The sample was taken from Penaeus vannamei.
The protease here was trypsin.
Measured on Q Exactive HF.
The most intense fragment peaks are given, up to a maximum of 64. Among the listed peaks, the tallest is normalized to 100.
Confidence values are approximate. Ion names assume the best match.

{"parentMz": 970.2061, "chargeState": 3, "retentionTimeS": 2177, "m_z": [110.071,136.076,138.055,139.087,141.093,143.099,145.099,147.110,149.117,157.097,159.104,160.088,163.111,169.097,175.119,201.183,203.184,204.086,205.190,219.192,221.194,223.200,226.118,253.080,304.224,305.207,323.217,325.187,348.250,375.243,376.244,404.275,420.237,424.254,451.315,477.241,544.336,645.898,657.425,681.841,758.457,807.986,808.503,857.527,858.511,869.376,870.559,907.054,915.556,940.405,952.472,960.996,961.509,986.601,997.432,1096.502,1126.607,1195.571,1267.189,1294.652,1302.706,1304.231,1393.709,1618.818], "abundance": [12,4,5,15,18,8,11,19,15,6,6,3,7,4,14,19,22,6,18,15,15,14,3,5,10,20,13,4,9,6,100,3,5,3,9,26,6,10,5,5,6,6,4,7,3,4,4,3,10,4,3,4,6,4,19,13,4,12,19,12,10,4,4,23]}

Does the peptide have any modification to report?
Yes, report an iTRAQ 8-plex tag on the N-terminus and an iTRAQ 8-plex tag on K7.

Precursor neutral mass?
Taking the proton mass 1.00728 off the m/z and then multiplying by 3 gives 2907.596 Da.

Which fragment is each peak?
136.076 -> immonium Y, 157.097 -> int VG, 169.097 -> int PA, 175.119 -> y1, 226.118 -> int PGA, 325.187 -> int PGAV, 424.254 -> int PGAVV, 477.241 -> y4, 544.336 -> b3, 645.898 -> b7(2+), 657.425 -> b4, 758.457 -> b10(2+), 807.986 -> b11(2+), 857.527 -> b12(2+), 869.376 -> y7, 907.054 -> b13(2+), 915.556 -> int PAISNK[+304.2054], 940.405 -> y8, 997.432 -> y9, 1096.502 -> y10, 1126.607 -> y19(2+), 1195.571 -> y11, 1267.189 -> y22(2+), 1294.652 -> y12, 1393.709 -> y13, 1618.818 -> y16

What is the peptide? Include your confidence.
[+304.2054]-APAISNK[+304.2054]PGAVVVVGANYDSNTR - confident

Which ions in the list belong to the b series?
b3, b4, b7, b10, b11, b12 and b13.